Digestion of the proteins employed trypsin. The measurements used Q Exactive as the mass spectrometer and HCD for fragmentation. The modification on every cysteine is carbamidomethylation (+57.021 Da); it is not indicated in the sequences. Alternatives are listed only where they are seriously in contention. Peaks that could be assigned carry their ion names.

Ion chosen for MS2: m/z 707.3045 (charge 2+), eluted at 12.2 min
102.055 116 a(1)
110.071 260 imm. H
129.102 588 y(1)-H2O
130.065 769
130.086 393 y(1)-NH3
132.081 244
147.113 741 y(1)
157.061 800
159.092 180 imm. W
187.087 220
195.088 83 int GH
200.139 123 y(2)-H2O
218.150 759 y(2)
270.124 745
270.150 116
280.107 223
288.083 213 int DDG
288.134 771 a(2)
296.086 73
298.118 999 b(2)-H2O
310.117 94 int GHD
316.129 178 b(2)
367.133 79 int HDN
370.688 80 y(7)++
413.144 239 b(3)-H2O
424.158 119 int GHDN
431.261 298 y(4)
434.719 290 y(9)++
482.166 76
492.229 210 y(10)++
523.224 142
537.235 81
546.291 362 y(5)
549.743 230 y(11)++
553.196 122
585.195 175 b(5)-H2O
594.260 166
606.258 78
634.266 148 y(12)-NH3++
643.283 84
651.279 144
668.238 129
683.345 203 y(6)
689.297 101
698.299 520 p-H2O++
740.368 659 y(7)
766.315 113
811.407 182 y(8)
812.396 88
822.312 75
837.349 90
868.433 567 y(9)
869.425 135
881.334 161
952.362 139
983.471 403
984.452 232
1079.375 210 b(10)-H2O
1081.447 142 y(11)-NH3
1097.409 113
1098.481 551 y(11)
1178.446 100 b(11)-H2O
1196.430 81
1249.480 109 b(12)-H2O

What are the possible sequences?
EWDDGAGHDNVAK (confidence 99%)

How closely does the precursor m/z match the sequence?
-0.9 ppm, based on a calculated m/z of 707.3051.